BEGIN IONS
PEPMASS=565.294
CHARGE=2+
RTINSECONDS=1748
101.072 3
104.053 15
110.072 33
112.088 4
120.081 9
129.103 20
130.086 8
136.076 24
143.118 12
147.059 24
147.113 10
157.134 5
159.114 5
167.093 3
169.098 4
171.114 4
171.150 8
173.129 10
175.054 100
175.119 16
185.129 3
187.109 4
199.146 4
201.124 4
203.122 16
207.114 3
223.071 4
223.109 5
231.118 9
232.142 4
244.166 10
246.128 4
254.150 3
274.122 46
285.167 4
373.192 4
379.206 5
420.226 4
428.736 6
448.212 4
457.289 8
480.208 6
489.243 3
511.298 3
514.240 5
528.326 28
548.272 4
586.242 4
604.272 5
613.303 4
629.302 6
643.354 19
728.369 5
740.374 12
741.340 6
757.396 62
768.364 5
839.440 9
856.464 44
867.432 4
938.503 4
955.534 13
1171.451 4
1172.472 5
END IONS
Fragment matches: 147.113 [y1]; 244.166 [y2]; 457.289 [y4]; 528.326 [y5]; 643.354 [y6]; 757.396 [y7]; 379.206 [y7^2+]; 856.464 [y8]; 428.736 [y8^2+]; 955.534 [y9]; 175.054 [b1]; 274.122 [b2]; 373.192 [b3]; 129.103 [y1-H2O]; 130.086 [y1-NH3]; 511.298 [y5-NH3]; 740.374 [y7-NH3]; 839.440 [y8-NH3]; 420.226 [y8-NH3^2+]; 938.503 [y9-NH3]; 147.059 [a1]; 246.128 [a2]; 171.150 [internal-VV-CO]; 199.146 [internal-VV]; 285.167 [internal-AGR]; 104.053 [imm. M]; 112.088 [imm. R-NH3]
Potential peptides:
#1 [Carbamyl]-MVVNDAGRPK: confident, 99%
Elemental formula: C46H80N16O15S | Bond coverage: 8 of 9 | Stretches of unproven order: G7-R8

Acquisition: Organism: Homo sapiens. Fragmentation by HCD.